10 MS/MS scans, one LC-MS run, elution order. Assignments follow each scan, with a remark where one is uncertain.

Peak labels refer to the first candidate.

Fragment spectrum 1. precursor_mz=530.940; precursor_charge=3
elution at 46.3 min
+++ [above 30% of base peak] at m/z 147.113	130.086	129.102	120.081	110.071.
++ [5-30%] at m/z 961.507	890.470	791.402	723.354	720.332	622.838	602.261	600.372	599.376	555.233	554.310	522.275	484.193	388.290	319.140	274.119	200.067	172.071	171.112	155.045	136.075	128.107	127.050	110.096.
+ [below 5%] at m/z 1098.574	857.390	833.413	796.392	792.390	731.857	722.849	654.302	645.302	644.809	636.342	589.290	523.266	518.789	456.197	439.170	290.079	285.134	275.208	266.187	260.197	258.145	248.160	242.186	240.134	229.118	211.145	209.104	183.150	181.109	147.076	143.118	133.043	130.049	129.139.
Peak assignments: y(1)-H2O = 129.102, immonium F = 120.081, y(1) = 147.113, immonium H = 110.071, y(1)-NH3 = 130.086, internal AV = 171.112, b(4) = 484.193, b(10)++ = 602.261, immonium Y = 136.075, y(3) = 388.290, a(2) = 172.071, b(5) = 555.233, a(3) = 319.140, y(10)++ = 622.838, y(9)++ = 554.310, b(2) = 200.067, a(4) = 456.197, internal FH = 285.134, internal LK = 242.186, y(2) = 275.208, internal HA = 209.104, b(6) = 654.302, y(8)++ = 518.789, internal HA-CO = 181.109, internal DL = 229.118, internal AV-CO = 143.118, b(12)++ = 722.849
Candidate: (fo)-GNFHAVYRDDLKK - moderate, 75% / anything else - very low, 25%
Observed mass: 1589.798 Da

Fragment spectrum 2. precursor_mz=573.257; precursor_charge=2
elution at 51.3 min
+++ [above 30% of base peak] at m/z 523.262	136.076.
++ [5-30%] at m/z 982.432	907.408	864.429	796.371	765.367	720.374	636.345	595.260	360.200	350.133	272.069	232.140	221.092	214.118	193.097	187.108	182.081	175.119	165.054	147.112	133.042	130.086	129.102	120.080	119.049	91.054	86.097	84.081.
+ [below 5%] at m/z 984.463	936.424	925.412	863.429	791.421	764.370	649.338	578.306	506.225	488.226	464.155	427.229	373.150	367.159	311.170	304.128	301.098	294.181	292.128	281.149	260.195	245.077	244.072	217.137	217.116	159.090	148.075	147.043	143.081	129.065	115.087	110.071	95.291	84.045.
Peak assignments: immonium Y = 136.076, y(4) = 523.262, b(2) = 221.092, y(5) = 636.345, y(8) = 982.432, y(3) = 360.200, immonium L/I = 86.097, y(2) = 232.140, y(6) = 796.371, y(1) = 175.119, a(2) = 193.097, immonium C(cam) = 133.042, y(7)-H2O = 907.408, b(3) = 350.133, y(7) = 925.412, internal YQ = 292.128, immonium Q-NH3 = 84.045
Candidate: YGT(fo)C(cam)IYQGR - high, 90%
Intensity explained: 58%
Observed mass: 1144.499 Da

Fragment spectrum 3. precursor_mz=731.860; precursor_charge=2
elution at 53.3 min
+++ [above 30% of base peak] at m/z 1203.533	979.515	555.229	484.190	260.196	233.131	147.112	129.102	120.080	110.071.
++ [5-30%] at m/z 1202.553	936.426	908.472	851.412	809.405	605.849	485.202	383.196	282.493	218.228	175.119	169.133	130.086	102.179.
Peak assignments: immonium H = 110.071, immonium F = 120.080, y(8) = 979.515, y(1)-H2O = 129.102, y(1) = 147.112, y(2) = 260.196, b(4) = 484.190, b(5) = 555.229, y(7) = 908.472, y(6) = 809.405, y(1)-NH3 = 130.086
Candidate: (fo)-GNFHAVYRDDLK - very low, 30% / anything else - moderate, 70%
Observed mass: 1461.705 Da

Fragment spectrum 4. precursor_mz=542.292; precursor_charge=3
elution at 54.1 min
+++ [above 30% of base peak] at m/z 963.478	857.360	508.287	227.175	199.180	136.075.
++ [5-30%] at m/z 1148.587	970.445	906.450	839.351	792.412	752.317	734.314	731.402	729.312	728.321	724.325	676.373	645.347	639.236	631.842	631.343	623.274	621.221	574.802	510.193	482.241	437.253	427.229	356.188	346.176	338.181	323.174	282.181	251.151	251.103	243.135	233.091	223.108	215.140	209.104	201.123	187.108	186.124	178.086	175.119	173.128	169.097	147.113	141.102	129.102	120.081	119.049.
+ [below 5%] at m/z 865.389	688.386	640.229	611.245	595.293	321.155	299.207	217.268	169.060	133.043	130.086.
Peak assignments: internal LI-CO = 199.180, immonium Y = 136.075, y(4) = 508.287, internal LI = 227.175, y(8) = 963.478, a(2) = 223.108, b(2) = 251.103, y(5) = 645.347, y(9)++ = 574.802, y(3) = 437.253, y(1) = 175.119, b(3)-H2O = 346.176, immonium F = 120.081, y(2) = 338.181, y(9) = 1148.587, internal SL-CO = 173.128, b(2)-H2O = 233.091, internal SL = 201.123, y(5)++ = 323.174, y(10)++ M+1 = 631.842, y(10)++ = 631.343, y(6) = 792.412, y(12)++ = 731.402, y(7) = 906.450, internal HA = 209.104, y(8)++ = 482.241, y(2)-NH3 = 321.155, internal IK(cam) = 299.207
Candidate: YSLIK(cam)GNFHAVYR - moderate, 75% / anything else - very low, 25%
Observed mass: 1623.854 Da

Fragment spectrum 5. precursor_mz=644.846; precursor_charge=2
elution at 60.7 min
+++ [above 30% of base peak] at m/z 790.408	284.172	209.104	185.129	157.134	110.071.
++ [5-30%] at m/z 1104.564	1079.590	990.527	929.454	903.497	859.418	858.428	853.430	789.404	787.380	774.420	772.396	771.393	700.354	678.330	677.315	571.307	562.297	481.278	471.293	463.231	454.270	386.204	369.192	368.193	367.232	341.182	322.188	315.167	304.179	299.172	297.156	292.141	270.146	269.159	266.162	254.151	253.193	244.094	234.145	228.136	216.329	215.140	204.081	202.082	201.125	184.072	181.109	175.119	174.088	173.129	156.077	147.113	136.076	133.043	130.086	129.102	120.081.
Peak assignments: none
Candidate: no reliable match
Observed mass: 1287.677 Da

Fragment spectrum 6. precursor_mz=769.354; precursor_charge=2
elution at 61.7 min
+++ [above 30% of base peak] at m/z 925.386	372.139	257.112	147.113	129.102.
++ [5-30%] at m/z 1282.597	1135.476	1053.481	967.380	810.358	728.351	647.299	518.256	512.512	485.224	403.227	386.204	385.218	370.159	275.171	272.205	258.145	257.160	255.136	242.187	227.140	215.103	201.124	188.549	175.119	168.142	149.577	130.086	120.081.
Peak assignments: y(1)-H2O = 129.102, y(7) = 925.386, b(3) = 372.139, b(2) = 257.112, y(1) = 147.113, y(8) = 1053.481, y(6) = 810.358, y(2)-NH3 = 258.145, y(1)-NH3 = 130.086, y(3)-NH3 = 386.204, y(4) = 518.256, y(3) = 403.227, b(6) = 728.351, internal LK = 242.187, b(9) = 1135.476, b(4) = 485.224, internal VD = 215.103, y(2)-H2O = 257.160, y(5) = 647.299, y(3)-H2O = 385.218, y(2) = 275.171
Candidate: (fo)-EVDLKDYEDQQK - high, 90%
Intensity explained: 81%
Observed mass: 1536.693 Da

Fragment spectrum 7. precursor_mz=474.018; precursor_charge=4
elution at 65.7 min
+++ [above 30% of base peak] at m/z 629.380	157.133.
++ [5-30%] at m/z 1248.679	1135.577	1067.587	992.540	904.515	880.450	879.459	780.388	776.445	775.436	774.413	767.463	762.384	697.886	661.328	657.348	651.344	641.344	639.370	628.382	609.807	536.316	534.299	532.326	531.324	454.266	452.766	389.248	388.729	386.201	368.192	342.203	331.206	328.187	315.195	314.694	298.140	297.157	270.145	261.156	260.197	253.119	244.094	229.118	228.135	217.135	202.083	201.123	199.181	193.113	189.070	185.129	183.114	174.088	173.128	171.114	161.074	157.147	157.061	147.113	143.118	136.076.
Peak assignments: none
Candidate: none found
Observed mass: 1892.043 Da

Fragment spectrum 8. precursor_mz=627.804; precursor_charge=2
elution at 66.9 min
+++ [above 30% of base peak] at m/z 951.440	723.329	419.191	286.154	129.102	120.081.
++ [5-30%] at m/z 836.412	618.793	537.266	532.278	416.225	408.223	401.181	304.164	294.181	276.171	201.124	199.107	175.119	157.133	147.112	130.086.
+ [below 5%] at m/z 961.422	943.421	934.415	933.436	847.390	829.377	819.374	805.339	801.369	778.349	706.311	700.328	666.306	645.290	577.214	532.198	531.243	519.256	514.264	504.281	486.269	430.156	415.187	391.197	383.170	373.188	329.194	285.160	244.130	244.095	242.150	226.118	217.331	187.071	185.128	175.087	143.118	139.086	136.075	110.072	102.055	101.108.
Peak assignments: y(1)-H2O = 129.102, y(6) = 723.329, y(8) = 951.440, b(2)-H2O = 286.154, b(3) = 419.191, immonium F = 120.081, y(7) = 836.412, b(3)-H2O = 401.181, y(1) = 147.112, y(2) = 294.181, y(4) = 537.266, y(3) = 408.223, precursor-H2O++ = 618.793, b(4) = 532.278, y(1)-NH3 = 130.086, a(2) = 276.171, b(2) = 304.164, a(3) = 391.197, y(8)-NH3 = 934.415, immonium E = 102.055, y(5) = 666.306, a(4) = 504.281, b(8) = 961.422, internal GE = 187.071, b(6)-H2O = 700.328, y(4)-H2O = 519.256, internal GEEN = 430.156, b(4)-H2O = 514.264, b(7)-H2O = 829.377, y(8)-H2O = 933.436, b(7) = 847.390, b(8)-H2O = 943.421, immonium K = 101.108, b(7)-H2O++ = 415.187, internal KD = 244.130
Candidate: (fo)-FKDLGEENFK - high, 90%
Intensity explained: 84%
Observed mass: 1253.593 Da

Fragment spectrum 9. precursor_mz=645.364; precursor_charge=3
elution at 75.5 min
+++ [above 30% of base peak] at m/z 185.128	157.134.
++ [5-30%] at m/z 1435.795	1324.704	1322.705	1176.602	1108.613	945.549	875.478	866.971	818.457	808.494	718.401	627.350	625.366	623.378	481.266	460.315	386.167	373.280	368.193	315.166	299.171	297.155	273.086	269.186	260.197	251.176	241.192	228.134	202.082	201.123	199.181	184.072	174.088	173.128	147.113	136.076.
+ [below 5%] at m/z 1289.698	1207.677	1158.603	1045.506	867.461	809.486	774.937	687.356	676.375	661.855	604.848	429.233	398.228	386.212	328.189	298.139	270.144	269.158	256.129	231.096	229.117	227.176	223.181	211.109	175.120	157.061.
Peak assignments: a(2) = 157.134, b(2) = 185.128, internal LNS = 315.166, y(8) = 1108.613, y(1) = 147.113, internal LNS-H2O = 297.155, internal NS = 202.082, y(7) = 945.549, y(2) = 260.197, y(10) = 1322.705, y(11)++ = 718.401, internal SI = 201.123, y(6) = 808.494, y(5) = 623.378, y(11) = 1435.795, y(4) = 460.315, y(14)++ = 875.478, y(3) = 373.280, internal SI-CO = 173.128, b(4)-H2O = 368.193, y(13)++ = 818.457, internal NS-CO = 174.088, internal II-CO = 199.181, immonium Y = 136.076, b(3) = 299.171, internal LN = 228.134, internal NS-H2O = 184.072, y(14)-NH3++ = 866.971, y(9) = 1207.677, y(12)++ = 774.937, y(10)++ = 661.855, internal SIID = 429.233, internal ID = 229.117, internal II = 227.176
Candidate: ALNSIIDVYHK(cam)YSLIK - high, 85% / anything else - very low, 15%
Intensity explained: 76%
Observed mass: 1933.070 Da

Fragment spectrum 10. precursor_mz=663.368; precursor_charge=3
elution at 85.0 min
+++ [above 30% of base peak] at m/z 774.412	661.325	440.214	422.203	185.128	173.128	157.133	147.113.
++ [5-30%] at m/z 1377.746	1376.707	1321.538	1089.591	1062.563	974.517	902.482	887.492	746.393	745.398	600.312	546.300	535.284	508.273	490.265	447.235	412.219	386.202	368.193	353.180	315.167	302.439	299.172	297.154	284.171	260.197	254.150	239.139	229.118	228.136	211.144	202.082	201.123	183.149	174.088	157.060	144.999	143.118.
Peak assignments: y(6) = 774.412, y(1) = 147.113, y(5) = 661.325, internal LNS-H2O = 297.154, y(7) = 887.492, y(2) = 284.171, internal LNS = 315.167, y(3) = 447.235, y(8) = 974.517, internal ALNS = 386.202, internal ALN = 299.172, y(4) = 546.300
Candidate: LTELEKALNSIIDVYHK as its M+2 isotope - moderate, 70% / LTELEKALN(deam)SIIDVYHK as its M+1 isotope - very low, 20%
Deamidation and a 13C precursor both add about 1 Da.
Observed mass: 1987.082 Da (M+2 peak)

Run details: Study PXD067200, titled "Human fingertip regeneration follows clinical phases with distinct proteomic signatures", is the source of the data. In terms of species, the sample is from Homo sapiens. Experimental condition: material: wound fluid; clinical group: fingertip amputation wound; treatment: silicone finger cap. Proteins were subjected to digestion with trypsin. Measured on Q Exactive HF.